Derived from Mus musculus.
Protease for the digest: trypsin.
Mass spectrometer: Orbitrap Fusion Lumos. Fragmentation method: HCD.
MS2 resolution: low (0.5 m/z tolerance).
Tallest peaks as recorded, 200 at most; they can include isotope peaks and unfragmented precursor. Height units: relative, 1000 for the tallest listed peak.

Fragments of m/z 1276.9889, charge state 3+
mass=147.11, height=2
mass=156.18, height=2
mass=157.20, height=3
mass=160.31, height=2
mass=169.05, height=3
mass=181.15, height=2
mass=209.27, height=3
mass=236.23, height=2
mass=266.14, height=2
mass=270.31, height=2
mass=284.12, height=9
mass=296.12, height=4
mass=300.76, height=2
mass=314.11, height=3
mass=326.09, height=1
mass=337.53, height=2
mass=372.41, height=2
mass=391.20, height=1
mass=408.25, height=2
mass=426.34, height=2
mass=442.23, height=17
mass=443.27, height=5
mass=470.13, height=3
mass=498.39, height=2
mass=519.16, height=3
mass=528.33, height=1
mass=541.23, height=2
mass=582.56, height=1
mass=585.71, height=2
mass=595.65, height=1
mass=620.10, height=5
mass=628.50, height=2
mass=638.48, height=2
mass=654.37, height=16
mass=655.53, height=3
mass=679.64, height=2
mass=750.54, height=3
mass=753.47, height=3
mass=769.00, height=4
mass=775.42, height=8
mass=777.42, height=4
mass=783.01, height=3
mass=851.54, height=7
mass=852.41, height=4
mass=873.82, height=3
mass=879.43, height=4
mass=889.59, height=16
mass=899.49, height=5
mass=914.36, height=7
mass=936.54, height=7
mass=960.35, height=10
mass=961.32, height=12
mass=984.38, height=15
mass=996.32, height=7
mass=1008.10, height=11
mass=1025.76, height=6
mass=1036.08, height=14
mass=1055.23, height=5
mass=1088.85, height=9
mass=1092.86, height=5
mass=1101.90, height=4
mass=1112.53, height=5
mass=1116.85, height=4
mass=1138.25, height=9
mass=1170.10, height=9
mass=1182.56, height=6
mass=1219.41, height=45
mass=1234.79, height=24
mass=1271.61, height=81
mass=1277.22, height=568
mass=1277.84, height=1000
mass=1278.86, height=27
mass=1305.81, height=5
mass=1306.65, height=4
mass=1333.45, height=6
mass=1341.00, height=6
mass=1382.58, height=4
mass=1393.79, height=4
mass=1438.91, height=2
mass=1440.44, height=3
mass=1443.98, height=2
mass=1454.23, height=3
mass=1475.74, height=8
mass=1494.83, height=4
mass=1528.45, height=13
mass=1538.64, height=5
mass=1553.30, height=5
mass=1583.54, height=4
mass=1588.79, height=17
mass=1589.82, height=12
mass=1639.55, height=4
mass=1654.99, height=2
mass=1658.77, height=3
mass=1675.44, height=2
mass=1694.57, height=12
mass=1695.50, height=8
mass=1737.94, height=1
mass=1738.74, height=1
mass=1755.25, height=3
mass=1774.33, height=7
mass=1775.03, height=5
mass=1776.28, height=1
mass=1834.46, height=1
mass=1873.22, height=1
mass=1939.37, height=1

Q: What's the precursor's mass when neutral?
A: 3827.945 Da, where the mass equals 3 times (m/z − 1.00728).

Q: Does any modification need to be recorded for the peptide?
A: No modifications to list.

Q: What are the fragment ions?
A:
  1219.41 b21++
  1588.79 b29++
  442.23 y4+
  654.37 y6+
  961.32 y19-NH3++
  1694.57 b31++
  284.12 y2+
  775.42 b6+
  936.54 y9-NH3+
  443.27 y4+ isotope
  753.47 y7+
  655.53 y6+ isotope
  1438.91 b26++
  426.34 b3+
  147.11 y1+
  266.14 y2-H2O+
  270.31 b2+
  1654.99 y16+
  408.25 b3-H2O+

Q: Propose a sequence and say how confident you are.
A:
#1 IRRPHDYQPLPGMSENPSVYVPGVVSTVVPDSAHK [almost certain, 99%]